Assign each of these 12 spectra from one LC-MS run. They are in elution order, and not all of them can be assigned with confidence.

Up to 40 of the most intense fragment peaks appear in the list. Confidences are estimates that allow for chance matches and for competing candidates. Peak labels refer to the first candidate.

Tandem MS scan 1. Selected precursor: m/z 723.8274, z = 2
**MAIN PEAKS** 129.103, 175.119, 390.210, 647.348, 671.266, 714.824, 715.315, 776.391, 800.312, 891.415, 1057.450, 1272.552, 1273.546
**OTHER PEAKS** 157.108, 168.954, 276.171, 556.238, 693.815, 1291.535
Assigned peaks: y1-18 (157.108) | y1 (175.119) | b2 (276.171) | y3 (390.210) | b4 (556.238) | y5 (647.348) | b5 (671.266) | p-18^2 (714.824) | p-17^2 (715.315) | y6 (776.391) | b6 (800.312) | y7 (891.415) | b8 (1057.450)
Putative IDs:
#1 FKEEDEKESQR, carrying a sodium ion in place of a proton (+21.982 Da) at an undetermined site (0.90)

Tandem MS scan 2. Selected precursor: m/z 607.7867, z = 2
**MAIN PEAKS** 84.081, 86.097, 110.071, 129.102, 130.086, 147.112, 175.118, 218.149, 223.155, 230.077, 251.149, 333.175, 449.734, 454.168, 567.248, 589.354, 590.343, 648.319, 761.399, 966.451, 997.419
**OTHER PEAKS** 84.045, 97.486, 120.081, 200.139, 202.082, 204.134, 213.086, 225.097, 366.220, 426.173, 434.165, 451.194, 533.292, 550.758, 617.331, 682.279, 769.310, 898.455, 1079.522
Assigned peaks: imm. K-17 (84.081) | imm. L/I (86.097) | imm. H (110.071) | y1-18 (129.102) | y1-17 (130.086) | y1 (147.112) | y2-18 (200.139) | a2 (202.082) | y2 (218.149) | int. HL-28 (223.155) | int. SH (225.097) | b2 (230.077) | int. HL (251.149) | y3 (333.175) | a4 (426.173) | y8^2 (449.734) | b4 (454.168) | y5 (533.292) | y10^2 (550.758) | b5 (567.248) | y6 (648.319) | b6 (682.279) | y7 (761.399) | b7 (769.310) | y8 (898.455) | b9 (997.419)
Putative IDs:
#1 NN[Deamidated]SHLDSIDAK (0.85)
#2 N[Deamidated]NSHLDSIDAK (0.15)
The fragments leave the site open.
Precursor error: +1.1 ppm
Explained intensity: 78%
Stretches of unproven order: none

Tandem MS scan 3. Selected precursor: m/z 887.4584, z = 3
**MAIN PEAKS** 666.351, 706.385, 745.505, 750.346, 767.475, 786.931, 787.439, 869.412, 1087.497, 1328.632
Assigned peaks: b11^2 (666.351) | b14^2 (786.931) | b14^2 13C (787.439) | y9 (1087.497) | y12 (1328.632)
Putative IDs:
#1 RLSNLKEPQHQAAVPVSQEENER via the M+1 peak (0.60)

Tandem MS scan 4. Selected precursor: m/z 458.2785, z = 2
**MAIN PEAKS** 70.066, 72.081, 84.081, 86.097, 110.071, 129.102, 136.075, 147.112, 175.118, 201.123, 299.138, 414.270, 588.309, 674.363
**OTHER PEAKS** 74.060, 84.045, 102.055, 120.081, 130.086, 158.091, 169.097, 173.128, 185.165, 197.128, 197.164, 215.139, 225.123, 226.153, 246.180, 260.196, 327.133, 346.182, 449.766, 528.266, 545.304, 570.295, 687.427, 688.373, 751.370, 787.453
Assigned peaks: imm. P (70.066) | imm. T (74.060) | imm. E-18 (84.045) | imm. K-17 (84.081) | imm. L/I (86.097) | imm. E (102.055) | y1-18 (129.102) | y1-17 (130.086) | y1 (147.112) | y2 (260.196) | p-17^2 (449.766) | y6 (674.363) | y7 (787.453)
Putative IDs:
#1 KLTESPIK (0.55)
#2 KLAEDVLK (0.20)
The fragments do not clearly separate these candidates.

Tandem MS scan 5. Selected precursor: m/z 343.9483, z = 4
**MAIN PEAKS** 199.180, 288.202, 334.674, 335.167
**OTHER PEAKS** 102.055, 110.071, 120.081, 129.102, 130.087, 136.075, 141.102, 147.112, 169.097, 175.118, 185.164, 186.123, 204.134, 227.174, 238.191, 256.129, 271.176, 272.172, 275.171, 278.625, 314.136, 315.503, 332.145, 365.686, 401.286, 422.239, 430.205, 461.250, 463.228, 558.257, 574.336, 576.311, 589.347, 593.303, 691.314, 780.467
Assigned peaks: imm. E (102.055) | imm. H (110.071) | a2 (141.102) | b2 (169.097) | y1 (175.118) | b3 (256.129) | y2-17 (271.176) | y2 (288.202) | b7^2 (365.686) | y3 (401.286) | b8^2 (430.205) | b6 (593.303) | y6 (780.467)
Putative IDs:
#1 PASLSHHEILLR (0.99)
Precursor error: +1.3 ppm
Explained intensity: 24%
Stretches of unproven order: P1-A2, L4-H6

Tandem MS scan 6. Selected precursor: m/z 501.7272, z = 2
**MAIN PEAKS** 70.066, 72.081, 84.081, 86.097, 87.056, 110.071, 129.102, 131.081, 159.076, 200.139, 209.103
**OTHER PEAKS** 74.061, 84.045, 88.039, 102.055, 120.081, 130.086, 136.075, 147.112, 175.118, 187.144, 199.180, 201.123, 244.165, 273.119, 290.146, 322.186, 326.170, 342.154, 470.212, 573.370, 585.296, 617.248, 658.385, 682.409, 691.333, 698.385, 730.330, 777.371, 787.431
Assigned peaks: imm. L/I (86.097) | imm. N (87.056) | imm. H (110.071) | a2 (131.081) | b2 (159.076) | b3 (273.119) | y2 (342.154) | y4 (470.212) | y5 (617.248) | y6 (730.330)
Putative IDs:
#1 SANLM[Oxidation]AGHW (0.80)

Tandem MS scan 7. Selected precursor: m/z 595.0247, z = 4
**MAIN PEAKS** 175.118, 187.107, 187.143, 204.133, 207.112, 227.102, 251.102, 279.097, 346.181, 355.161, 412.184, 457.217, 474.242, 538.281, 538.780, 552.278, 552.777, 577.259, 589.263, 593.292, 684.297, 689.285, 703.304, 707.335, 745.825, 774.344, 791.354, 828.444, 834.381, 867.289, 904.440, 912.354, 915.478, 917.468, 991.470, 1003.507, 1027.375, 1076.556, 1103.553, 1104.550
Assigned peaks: y1 (175.118) | y3 (346.181) | y4-17 (457.217) | y4 (474.242) | y5 (589.263) | b12^2 (689.285) | y6 (703.304) | b13^2 (745.825) | y7 (774.344)
Putative IDs:
#1 SC[Methylthio]VAHFSNDRVDIIANDQGNR (0.90)
Precursor error: -0.1 ppm
Explained intensity: 28%
Cleavage: one end was not made by the enzyme
Stretches of unproven order: S1-D12, G19-N20

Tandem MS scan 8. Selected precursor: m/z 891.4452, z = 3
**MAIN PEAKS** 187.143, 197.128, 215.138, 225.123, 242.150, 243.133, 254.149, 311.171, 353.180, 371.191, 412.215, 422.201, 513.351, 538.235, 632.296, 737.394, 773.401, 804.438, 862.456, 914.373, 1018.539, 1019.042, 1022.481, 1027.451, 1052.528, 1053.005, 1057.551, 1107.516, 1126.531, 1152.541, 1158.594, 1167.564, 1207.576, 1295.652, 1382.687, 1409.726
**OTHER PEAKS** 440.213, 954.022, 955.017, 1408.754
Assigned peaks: b4 (538.235) | b11^2 (632.296) | y6 (737.394) | y13^2 (773.401) | b8 (914.373) | b9 (1027.451) | y9 (1052.528) | b10 (1126.531) | y10 (1167.564) | y11 (1295.652) | y12 (1408.754)
Putative IDs:
#1 ERHDGGFDLVHIKDSLDNTFVTR via the M+1 peak (0.90)
Explained intensity: 38%
Stretches of unproven order: E1-D4, G5-D8, S15-D17, N18-R23

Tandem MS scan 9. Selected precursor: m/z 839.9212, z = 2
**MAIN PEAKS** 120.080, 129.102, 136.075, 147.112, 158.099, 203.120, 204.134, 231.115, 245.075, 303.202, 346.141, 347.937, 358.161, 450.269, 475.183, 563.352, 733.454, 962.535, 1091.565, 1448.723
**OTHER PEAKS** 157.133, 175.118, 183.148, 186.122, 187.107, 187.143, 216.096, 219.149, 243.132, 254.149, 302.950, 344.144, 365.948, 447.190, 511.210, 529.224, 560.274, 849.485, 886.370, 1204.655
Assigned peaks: imm. F (120.080) | y1-18 (129.102) | y1 (147.112) | y2-18 (186.122) | y2-17 (187.107) | a2 (203.120) | y2 (204.134) | b2 (231.115) | int. EL (243.132) | int. DE (245.075) | y3 (303.202) | int. VDE (344.144) | b3 (346.141) | int. DEL (358.161) | a4 (447.190) | y4 (450.269) | b4 (475.183) | y5 (563.352) | y7 (733.454) | y9 (962.535) | y10 (1091.565) | y11 (1204.655) | y13 (1448.723)
Putative IDs:
#1 MVDELENN[Deamidated]GLIFVGK (0.90)
#2 MVDELEN[Deamidated]NGLIFVGK (0.10)
The fragments leave the site open.
Precursor error: -0.3 ppm
Explained intensity: 80%
Stretches of unproven order: M1-V2, N7-N8, G9-L10

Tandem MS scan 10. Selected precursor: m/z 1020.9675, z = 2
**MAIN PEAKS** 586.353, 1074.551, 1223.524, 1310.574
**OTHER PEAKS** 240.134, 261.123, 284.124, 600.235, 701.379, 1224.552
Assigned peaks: b3-18 (240.134) | y6 (586.353) | b6-17 (600.235) | y7 (701.379) | y10 (1074.551) | y12 (1310.574)
Putative IDs:
#1 VTGMNNLSC[Methylthio]MEIDPSAALK via the M+1 peak (0.90)
Explained intensity: 77%
Stretches of unproven order: V1-L7, S8-C9, M10-I12, P14-K19

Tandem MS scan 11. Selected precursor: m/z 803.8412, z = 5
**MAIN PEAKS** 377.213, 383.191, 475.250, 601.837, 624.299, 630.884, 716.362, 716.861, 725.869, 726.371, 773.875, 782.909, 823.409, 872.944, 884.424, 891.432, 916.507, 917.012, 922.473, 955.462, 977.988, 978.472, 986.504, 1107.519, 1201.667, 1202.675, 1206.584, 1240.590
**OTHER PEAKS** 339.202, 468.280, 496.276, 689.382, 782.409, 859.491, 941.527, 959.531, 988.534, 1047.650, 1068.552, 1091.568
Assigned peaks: int. PIQ (339.202) | y3 (377.213) | y11^2 (624.299) | b11^2 (630.884) | y13^2 (716.362) | y13^2 13C (716.861) | y14^2 (773.875) | y15^2 (823.409) | b15^2 (859.491) | y16^2 (872.944) | b16^2 (916.507) | b16^2 13C (917.012) | y17^2 (922.473) | y18-17^2 (977.988) | y18^2 (986.504) | b9 (1047.650) | y20^2 (1091.568)
Putative IDs:
#1 IIKHTLDIINVLTDQNPIQVVVDAITNTGPREDTTR via the M+2 peak (0.85)
Explained intensity: 41%
Stretches of unproven order: I1-I9, N10-V11, L12-Q15, P17-I18, A24-I25, T26-D33, T34-R36

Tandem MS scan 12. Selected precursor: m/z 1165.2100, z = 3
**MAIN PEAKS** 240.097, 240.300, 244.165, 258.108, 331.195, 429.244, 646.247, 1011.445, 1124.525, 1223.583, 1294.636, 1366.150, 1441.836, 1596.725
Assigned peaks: b2-18 (240.097) | y2 (244.165) | b2 (258.108) | y3 (331.195) | b6-18 (646.247) | y9 (1011.445) | y10 (1124.525) | y11 (1223.583) | y12 (1294.636)
Putative IDs:
#1 EQFSDGVGYSWIDGLKDTAEAVISDEMFASPK via the M+1 peak (0.60)

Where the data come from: Species: Saccharomyces cerevisiae. Recorded for this sample: material: whole cell lysate, affinity pulldown eluate; medium: YPD; time: mid-exponential phase. Proteins were subjected to digestion with trypsin. Tandem mass spectra were obtained on Q Exactive.